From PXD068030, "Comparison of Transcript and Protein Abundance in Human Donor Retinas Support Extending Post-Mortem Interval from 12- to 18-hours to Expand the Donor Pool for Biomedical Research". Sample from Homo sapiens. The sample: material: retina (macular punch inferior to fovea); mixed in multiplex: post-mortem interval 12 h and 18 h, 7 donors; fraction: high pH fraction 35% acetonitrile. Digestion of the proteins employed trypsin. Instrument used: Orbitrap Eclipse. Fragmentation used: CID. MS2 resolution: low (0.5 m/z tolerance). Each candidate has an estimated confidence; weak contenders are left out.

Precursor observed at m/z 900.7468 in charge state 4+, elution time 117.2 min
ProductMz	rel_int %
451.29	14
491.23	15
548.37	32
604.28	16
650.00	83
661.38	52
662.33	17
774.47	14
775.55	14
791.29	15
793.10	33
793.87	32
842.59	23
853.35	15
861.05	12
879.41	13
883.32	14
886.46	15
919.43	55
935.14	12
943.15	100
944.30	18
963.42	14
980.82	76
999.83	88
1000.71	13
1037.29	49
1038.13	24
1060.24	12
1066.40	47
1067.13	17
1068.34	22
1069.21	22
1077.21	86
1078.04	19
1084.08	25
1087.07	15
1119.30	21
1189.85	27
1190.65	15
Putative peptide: (tmtpro)-YDPSVK(tmtpro)PPFDIGFEGIGEVVALGLSASAR
Confidence in the match: very likely, 90%
Mods: a TMTpro tag on the N-terminus and a TMTpro tag on K6 | Formula: C153[13C]14H261N35[15N]4O48 | Calculated mass: 3598.9532 Da | Error: +1.4 ppm | Intensity explained: 21% | Bond coverage: 6 of 28 | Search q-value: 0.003 | Source protein: Prostaglandin reductase 3 (PTGR3, Q8N4Q0) | Organism: Homo sapiens | Measured neutral mass: 3598.958 Da | Order taken from the database: Y1-K6, P7-F9, D10-A21, S25-R29
Fragment ions:
y5	491.23
y6	604.28
b6++	650.00
y7	661.38
y8	774.47
y20++	980.82